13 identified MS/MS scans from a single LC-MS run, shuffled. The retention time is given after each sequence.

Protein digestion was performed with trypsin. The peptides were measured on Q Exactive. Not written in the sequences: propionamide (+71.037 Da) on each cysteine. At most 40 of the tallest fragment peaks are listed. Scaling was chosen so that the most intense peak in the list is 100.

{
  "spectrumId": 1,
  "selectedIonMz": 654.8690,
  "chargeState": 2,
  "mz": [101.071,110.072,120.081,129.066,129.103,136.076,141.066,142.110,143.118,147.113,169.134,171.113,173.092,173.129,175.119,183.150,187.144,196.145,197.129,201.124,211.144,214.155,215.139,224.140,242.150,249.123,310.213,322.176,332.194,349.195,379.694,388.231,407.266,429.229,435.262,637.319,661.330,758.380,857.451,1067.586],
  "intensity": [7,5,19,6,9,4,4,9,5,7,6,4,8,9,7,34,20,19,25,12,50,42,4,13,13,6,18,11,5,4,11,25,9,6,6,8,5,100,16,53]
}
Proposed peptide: QLPIVPGTDGVGR
Est. probability: 0.99
Labelled peaks: 101.07 [a1], 169.13 [VP-CO internal], 175.12 [y1], 183.15 [LP-CO internal], 197.13 [VP internal], 211.14 [LP internal], 214.16 [a2], 224.14 [b2-H2O], 242.15 [b2], 310.21 [PIV internal], 322.18 [b3-NH3], 379.69 [y8^2+], 388.23 [y4], 407.27 [PIVP internal], 429.23 [y9^2+], 435.26 [b4-NH3], 661.33 [y7], 758.38 [y8], 857.45 [y9], 1067.59 [y11]
Retention time: 32.2 min

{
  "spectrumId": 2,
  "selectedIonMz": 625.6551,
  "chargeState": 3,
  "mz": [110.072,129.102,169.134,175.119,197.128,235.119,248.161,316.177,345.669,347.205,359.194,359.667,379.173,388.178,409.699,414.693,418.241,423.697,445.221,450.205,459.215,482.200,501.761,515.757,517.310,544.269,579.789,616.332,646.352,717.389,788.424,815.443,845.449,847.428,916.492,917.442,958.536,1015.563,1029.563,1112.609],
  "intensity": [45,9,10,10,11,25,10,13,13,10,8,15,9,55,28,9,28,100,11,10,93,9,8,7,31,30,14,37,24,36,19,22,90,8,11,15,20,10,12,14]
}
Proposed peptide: AGTHDVHGAALGAAEVAATR
Est. probability: 0.99
Labelled peaks: 110.07 [immonium H], 175.12 [y1], 347.21 [y3], 359.67 [b7^2+], 379.17 [b8-H2O^2+], 388.18 [b8^2+], 414.69 [b9-H2O^2+], 418.24 [y4], 423.70 [b9^2+], 459.22 [b10^2+], 482.20 [b5], 515.76 [b11^2+], 517.31 [y5], 544.27 [b12^2+], 579.79 [b13^2+], 646.35 [y6], 717.39 [y7], 788.42 [y8], 845.45 [y9], 958.54 [y10], 1029.56 [y11]
Likely interfering peptide: HPVTPWGVQTK [z=2] - 235.12 [b2], 248.16 [y2], 815.44 [y7], 916.49 [y8], 1015.56 [y9], 1112.61 [y10]
Retention time: 23.4 min

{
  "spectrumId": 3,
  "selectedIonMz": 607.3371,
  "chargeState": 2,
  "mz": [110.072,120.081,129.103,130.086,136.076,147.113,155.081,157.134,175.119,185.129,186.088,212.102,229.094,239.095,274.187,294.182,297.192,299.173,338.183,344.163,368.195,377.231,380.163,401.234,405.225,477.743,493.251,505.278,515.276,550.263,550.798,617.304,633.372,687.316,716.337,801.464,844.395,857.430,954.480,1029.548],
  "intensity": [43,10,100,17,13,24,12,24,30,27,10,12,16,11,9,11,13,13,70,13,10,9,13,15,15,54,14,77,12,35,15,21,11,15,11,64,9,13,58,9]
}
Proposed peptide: IANNPAKPNFK
Est. probability: 0.99
Labelled peaks: 120.08 [immonium F], 129.10 [y1-H2O], 130.09 [y1-NH3], 147.11 [y1], 157.13 [a2], 185.13 [b2], 294.18 [y2], 297.19 [PAK internal], 299.17 [b3], 401.23 [y7^2+], 505.28 [y4], 515.28 [y9^2+], 550.80 [y10^2+], 633.37 [y5], 801.46 [y7], 1029.55 [y9]
Retention time: 17.8 min

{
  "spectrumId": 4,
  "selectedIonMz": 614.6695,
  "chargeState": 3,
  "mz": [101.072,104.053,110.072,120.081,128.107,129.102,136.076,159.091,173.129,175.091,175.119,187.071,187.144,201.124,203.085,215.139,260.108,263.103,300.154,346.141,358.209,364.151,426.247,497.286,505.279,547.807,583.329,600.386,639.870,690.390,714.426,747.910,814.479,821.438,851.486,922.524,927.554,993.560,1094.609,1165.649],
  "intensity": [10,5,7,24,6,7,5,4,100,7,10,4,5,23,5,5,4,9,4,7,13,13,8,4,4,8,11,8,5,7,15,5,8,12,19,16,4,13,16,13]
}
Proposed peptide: TVFDTLATAAHNGVAVVR
Est. probability: 0.99
Labelled peaks: 110.07 [immonium H], 120.08 [immonium F], 173.13 [a2], 175.12 [y1], 187.14 [TL-CO internal], 201.12 [b2], 215.14 [TL internal], 263.10 [FD internal], 346.14 [FDT-H2O internal], 364.15 [FDT internal], 426.25 [y8^2+], 497.29 [y10^2+], 547.81 [y11^2+], 583.33 [y12^2+], 600.39 [y6], 639.87 [y13^2+], 690.39 [y14^2+], 714.43 [y7], 747.91 [y15^2+], 821.44 [y16^2+], 851.49 [y8], 922.52 [y9], 993.56 [y10], 1094.61 [y11], 1165.65 [y12]
Retention time: 45.9 min

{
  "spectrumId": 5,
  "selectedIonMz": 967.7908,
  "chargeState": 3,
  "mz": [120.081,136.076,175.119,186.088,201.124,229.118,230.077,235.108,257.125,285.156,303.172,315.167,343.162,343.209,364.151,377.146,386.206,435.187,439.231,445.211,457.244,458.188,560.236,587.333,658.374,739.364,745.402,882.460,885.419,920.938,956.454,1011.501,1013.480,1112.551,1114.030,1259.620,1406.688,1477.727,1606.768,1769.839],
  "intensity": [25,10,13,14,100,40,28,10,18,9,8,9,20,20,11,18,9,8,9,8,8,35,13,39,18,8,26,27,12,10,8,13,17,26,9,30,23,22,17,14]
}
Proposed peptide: DLNDFATVNAAYEAFFTEHSAPFPAR
Est. probability: 0.99
Labelled peaks: 120.08 [immonium F], 136.08 [immonium Y], 175.12 [y1], 186.09 [NA internal], 201.12 [a2], 229.12 [b2], 230.08 [ND internal], 235.11 [AY internal], 257.13 [NAA internal], 285.16 [VNA internal], 315.17 [a3], 343.16 [b3], 343.21 [y3], 364.15 [AYE internal], 377.15 [NDF internal], 386.21 [ATVN internal], 435.19 [DFAT internal], 458.19 [b4], 587.33 [y5], 658.37 [y6], 739.36 [y13^2+], 745.40 [y7], 882.46 [y8], 885.42 [y15^2+], 920.94 [y16^2+], 956.45 [y17^2+], 1011.50 [y9], 1013.48 [y18^2+], 1112.55 [y10], 1259.62 [y11], 1406.69 [y12], 1477.73 [y13], 1606.77 [y14], 1769.84 [y15]
Retention time: 55.6 min

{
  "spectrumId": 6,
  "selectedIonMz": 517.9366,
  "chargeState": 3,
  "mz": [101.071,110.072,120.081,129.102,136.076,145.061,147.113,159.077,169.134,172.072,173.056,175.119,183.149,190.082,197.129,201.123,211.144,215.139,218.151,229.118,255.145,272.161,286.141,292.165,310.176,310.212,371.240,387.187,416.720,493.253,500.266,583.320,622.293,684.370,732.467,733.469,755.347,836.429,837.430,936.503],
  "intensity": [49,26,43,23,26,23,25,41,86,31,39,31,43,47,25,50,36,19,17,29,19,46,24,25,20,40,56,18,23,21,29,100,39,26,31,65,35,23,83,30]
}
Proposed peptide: LDHFNQITPDVPR
Est. probability: 0.99
Labelled peaks: 101.07 [immonium Q], 110.07 [immonium H], 120.08 [immonium F], 175.12 [y1], 201.12 [a2], 229.12 [b2], 255.15 [y2-NH3], 292.17 [y5^2+], 371.24 [y3], 583.32 [y5], 684.37 [y6], 755.35 [b6]
Retention time: 29.3 min

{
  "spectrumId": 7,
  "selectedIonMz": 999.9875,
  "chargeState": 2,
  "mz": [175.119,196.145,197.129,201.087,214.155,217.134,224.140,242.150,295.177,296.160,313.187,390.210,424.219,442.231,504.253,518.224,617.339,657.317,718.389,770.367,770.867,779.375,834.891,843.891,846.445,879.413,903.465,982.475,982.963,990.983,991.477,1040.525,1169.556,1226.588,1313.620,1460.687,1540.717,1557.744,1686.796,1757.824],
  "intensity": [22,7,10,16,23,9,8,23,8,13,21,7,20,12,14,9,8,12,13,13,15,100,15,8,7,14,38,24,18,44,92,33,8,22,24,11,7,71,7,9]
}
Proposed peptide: QLAEPFSGEHGQTLNTNR
Est. probability: 0.99
Labelled peaks: 175.12 [y1], 201.09 [AE internal], 214.16 [a2], 224.14 [b2-H2O], 242.15 [b2], 295.18 [b3-H2O], 296.16 [b3-NH3], 313.19 [b3], 390.21 [y3], 424.22 [b4-H2O], 442.23 [b4], 504.25 [y4], 518.22 [PFSGE internal], 617.34 [y5], 657.32 [y12^2+], 718.39 [y6], 770.37 [y14-H2O^2+], 770.87 [y14-NH3^2+], 779.38 [y14^2+], 834.89 [y15-H2O^2+], 843.89 [y15^2+], 846.45 [y7], 879.41 [y16^2+], 903.47 [y8], 990.98 [precursor-H2O^2+], 991.48 [precursor-NH3^2+], 1040.53 [y9], 1169.56 [y10], 1226.59 [y11], 1313.62 [y12], 1460.69 [y13], 1540.72 [y14-NH3], 1557.74 [y14], 1686.80 [y15], 1757.82 [y16]
Retention time: 26.2 min

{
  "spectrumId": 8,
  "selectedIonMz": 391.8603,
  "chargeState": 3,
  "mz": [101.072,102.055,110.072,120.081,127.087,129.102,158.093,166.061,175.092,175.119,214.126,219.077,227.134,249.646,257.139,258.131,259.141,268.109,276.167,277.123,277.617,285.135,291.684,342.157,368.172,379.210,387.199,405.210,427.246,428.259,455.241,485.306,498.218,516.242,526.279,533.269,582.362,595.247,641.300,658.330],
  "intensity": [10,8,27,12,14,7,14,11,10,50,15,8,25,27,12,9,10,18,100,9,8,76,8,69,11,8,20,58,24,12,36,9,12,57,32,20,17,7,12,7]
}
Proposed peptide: FHGLADQETR
Est. probability: 0.99
Labelled peaks: 101.07 [immonium Q], 102.06 [immonium E], 110.07 [immonium H], 120.08 [immonium F], 158.09 [y1-NH3], 175.12 [y1], 257.14 [a2], 258.13 [y4-H2O^2+], 259.14 [y2-NH3], 276.17 [y2], 285.14 [b2], 342.16 [b3], 379.21 [HGLA internal], 387.20 [y3-H2O], 405.21 [y3], 427.25 [a4], 455.24 [b4], 516.24 [y4-NH3], 526.28 [b5], 533.27 [y4], 641.30 [b6]
Retention time: 19.4 min

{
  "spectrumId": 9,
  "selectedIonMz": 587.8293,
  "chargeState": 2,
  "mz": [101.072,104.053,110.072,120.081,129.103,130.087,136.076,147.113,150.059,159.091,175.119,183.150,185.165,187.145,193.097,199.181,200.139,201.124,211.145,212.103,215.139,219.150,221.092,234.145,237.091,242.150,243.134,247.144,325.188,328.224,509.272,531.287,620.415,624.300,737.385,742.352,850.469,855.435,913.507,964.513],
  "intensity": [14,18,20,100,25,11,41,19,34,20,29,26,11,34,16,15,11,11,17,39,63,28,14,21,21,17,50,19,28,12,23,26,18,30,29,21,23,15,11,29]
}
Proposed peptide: LPNLLDFQSK
Est. probability: 0.99
Labelled peaks: 101.07 [immonium Q], 120.08 [immonium F], 129.10 [y1-H2O], 130.09 [y1-NH3], 147.11 [y1], 183.15 [a2], 211.15 [b2], 234.15 [y2], 325.19 [b3], 509.27 [y4], 531.29 [y9^2+], 624.30 [y5], 737.39 [y6], 850.47 [y7], 964.51 [y8]
Retention time: 44.3 min

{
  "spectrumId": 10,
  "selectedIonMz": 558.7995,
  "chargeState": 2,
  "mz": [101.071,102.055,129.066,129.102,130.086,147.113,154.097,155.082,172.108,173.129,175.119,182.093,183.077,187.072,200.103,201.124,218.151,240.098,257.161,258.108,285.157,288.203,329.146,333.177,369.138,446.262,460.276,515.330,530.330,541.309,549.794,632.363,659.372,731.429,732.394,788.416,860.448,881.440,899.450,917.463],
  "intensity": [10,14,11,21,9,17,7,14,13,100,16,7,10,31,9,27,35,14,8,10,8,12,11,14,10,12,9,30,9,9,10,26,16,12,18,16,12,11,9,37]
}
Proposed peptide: QAGEVSVIDAK
Est. probability: 0.99
Labelled peaks: 101.07 [a1], 102.06 [immonium E], 129.10 [y1-H2O], 130.09 [y1-NH3], 147.11 [y1], 172.11 [a2], 182.09 [b2-H2O], 183.08 [b2-NH3], 200.10 [b2], 201.12 [y2-NH3], 218.15 [y2], 240.10 [b3-NH3], 258.11 [AGE internal], 333.18 [y3], 369.14 [b4-NH3], 446.26 [y4], 549.79 [precursor-H2O^2+], 632.36 [y6], 731.43 [y7], 881.44 [b9-H2O], 899.45 [b9]
Retention time: 22.3 min

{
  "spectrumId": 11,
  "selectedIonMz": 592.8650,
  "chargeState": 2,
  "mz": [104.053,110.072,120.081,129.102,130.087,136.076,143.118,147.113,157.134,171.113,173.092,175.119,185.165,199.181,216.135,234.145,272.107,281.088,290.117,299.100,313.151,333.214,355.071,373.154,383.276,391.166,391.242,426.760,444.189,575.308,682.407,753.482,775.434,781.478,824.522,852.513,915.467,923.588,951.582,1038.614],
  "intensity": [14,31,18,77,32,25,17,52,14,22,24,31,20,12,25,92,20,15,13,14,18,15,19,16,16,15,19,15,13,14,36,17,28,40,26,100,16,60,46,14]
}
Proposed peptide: LLRPAMVAVSK
Est. probability: 0.99
Labelled peaks: 104.05 [immonium M], 129.10 [y1-H2O], 130.09 [y1-NH3], 143.12 [VA-CO internal], 147.11 [y1], 171.11 [VA internal], 199.18 [a2], 216.14 [y2-H2O], 234.15 [y2], 333.21 [y3], 383.28 [b3], 391.24 [b7^2+], 426.76 [b8^2+], 682.41 [b6], 753.48 [a7], 781.48 [b7], 824.52 [a8], 852.51 [b8], 923.59 [a9], 951.58 [b9], 1038.61 [b10]
Retention time: 25.3 min

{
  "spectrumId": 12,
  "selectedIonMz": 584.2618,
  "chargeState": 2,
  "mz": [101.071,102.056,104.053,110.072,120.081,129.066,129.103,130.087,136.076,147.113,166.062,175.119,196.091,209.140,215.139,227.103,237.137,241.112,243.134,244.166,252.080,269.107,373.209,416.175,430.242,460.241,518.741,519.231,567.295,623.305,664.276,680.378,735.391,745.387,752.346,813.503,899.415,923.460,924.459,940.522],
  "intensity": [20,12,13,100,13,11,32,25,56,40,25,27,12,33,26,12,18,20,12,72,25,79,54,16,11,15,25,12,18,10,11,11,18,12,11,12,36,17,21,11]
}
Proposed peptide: MHFEYSPEK
Est. probability: 0.99
Labelled peaks: 102.06 [immonium E], 104.05 [immonium M], 110.07 [immonium H], 120.08 [immonium F], 129.10 [y1-H2O], 130.09 [y1-NH3], 136.08 [immonium Y], 147.11 [y1], 227.10 [PE internal], 241.11 [a2], 269.11 [b2], 373.21 [y3], 416.18 [b3], 460.24 [y4], 518.74 [y8^2+], 623.31 [y5], 752.35 [y6], 899.42 [y7]
Retention time: 23.2 min

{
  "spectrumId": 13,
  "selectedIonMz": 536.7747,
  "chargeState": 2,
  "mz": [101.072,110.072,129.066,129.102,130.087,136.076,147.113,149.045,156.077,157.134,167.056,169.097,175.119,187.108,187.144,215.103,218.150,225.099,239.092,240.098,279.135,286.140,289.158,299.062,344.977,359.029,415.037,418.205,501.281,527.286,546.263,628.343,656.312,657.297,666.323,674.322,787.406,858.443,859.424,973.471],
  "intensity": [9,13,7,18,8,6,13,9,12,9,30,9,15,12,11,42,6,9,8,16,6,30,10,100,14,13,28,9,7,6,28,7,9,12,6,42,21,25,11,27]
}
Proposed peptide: VDALQQENR
Est. probability: 0.99
Labelled peaks: 101.07 [immonium Q], 175.12 [y1], 187.11 [a2], 215.10 [b2], 286.14 [b3], 418.21 [y3], 527.29 [b5], 546.26 [y4], 656.31 [y5-H2O], 657.30 [y5-NH3], 674.32 [y5], 787.41 [y6], 858.44 [y7], 973.47 [y8]
Retention time: 17.4 min